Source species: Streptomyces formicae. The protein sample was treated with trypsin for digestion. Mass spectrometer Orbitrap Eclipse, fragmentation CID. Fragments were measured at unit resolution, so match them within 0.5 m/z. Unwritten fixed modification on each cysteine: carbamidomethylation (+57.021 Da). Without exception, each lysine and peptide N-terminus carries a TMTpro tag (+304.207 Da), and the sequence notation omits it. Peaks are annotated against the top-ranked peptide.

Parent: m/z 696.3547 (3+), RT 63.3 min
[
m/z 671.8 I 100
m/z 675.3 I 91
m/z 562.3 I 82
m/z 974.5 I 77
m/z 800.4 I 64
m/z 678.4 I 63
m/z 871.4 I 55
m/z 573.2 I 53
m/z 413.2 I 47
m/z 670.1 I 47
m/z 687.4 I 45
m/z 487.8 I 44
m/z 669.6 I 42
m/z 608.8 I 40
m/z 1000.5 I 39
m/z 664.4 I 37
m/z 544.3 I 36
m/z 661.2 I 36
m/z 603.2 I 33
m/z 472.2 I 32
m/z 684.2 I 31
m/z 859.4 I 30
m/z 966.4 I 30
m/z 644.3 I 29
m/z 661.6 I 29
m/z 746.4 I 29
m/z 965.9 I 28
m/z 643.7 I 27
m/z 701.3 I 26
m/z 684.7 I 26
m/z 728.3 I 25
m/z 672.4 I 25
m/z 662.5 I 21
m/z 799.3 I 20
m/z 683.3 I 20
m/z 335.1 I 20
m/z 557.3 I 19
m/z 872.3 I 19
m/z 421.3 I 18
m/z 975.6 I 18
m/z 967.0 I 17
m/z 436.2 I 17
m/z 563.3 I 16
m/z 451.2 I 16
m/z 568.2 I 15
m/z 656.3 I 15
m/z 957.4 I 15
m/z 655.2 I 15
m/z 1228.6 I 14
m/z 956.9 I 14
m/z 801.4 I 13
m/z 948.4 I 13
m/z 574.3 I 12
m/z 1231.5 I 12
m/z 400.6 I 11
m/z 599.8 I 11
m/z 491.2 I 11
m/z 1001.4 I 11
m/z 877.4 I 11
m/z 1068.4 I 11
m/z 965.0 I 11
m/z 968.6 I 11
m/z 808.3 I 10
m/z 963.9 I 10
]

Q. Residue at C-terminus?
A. Residue: arginine (R).

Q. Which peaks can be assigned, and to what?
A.
335.1: y(2)
472.2: y(3)
573.2: y(4)
701.3: y(5)
800.4: y(6)
871.4: y(7)
436.2: y(7)++
1000.5: y(8)
557.3: y(9)++
1228.6: y(10)
671.8: y(11)++
491.2: b(2)
562.3: b(3)
746.4: b(5)
859.4: b(6)
974.5: b(7)
608.8: b(9)++
644.3: b(10)++
808.3: b(13)++
956.9: b(15)++
728.3: b(5)-H2O
599.8: b(9)-H2O++
544.3: b(8)++ or b(3)-H2O
563.3: b(3) 13C
574.3: y(4) 13C
801.4: y(6) 13C
872.3: y(7) 13C
975.6: b(7) 13C
1001.4: y(8) 13C

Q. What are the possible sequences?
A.
1. ADAPSLDLEAVQTHCR | 0.99

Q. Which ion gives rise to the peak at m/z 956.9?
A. It is b(15)++ at m/z 956.9: the first 15 residues (ADAPSLDLEAVQTHC), charge 2+.

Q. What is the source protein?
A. Long-chain-fatty-acid--CoA ligase (KY5_7677c, A0A291QMP2), residues 484 to 499.

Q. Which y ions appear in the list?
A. y2, y3, y4, y5, y6, y7, y8, y9, y10 and y11.

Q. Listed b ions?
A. b2, b3, b5, b6, b7, b9, b10, b13 and b15.